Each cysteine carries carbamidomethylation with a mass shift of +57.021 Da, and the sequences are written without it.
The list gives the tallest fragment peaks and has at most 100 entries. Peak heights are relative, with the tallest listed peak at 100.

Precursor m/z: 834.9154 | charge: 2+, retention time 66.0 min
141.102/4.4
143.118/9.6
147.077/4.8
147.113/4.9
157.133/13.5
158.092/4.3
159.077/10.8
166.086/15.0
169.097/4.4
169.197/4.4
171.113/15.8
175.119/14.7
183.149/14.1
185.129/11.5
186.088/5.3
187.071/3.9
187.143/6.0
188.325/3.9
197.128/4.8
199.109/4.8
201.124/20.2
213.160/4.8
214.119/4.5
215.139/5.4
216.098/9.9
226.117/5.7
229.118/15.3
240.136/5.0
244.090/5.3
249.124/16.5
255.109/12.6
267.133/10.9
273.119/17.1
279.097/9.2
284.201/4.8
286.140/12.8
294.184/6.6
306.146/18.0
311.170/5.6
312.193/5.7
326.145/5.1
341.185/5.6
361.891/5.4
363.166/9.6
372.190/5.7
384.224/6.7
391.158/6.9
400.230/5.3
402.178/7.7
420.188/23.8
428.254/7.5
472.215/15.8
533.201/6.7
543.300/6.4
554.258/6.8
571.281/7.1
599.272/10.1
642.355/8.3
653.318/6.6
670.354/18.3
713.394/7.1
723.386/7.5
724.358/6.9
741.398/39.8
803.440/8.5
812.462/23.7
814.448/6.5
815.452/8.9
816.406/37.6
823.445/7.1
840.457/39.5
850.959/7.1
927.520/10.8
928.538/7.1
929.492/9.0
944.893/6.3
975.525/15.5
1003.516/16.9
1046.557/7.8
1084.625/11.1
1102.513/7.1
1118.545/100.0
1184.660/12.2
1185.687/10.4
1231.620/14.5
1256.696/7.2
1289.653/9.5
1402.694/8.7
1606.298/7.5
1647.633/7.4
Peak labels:
166.09: y1
267.13: y2
472.22: b4
571.28: b5
670.35: b6
840.46: b8
1003.52: b9
1118.55: b10
1231.62: b11
1402.69: b14
249.12: y2-H2O
306.15: y3-H2O
363.17: y4-H2O
420.19: y5-H2O
554.26: b5-NH3
653.32: b6-NH3
723.39: b7-H2O
724.36: b7-NH3
642.36: a6
812.46: a8
975.53: a9
216.10: int. GGT
273.12: int. GGGT
286.14: int. DLG
Peptide matches:
1. EADRVVAVYDLGGGTF - 99%
Elemental formula: C74H113N19O25
Monoisotopic mass: 1667.8155 Da
Cleavages seen: 9 of 15
Protein match: Iron-sulfur cluster biogenesis chaperone, mitochondrial (MMYC01_204400, A0A175WA11)
Residues: 226-241
Organism: Madurella mycetomatis
Precursor neutral mass: 1667.816 Da

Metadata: Organism of origin: Madurella mycetomatis. Conditions of this sample: strain: MM55; material: mycelia; treatment: iron limitation; time: 7 days; medium: iron-deplete yeast nitrogen base with glucose and glutamine, pH 6.5; extract: SDS lysate, FASP tryptic digest. Digested with trypsin. Measured on Q Exactive (HCD).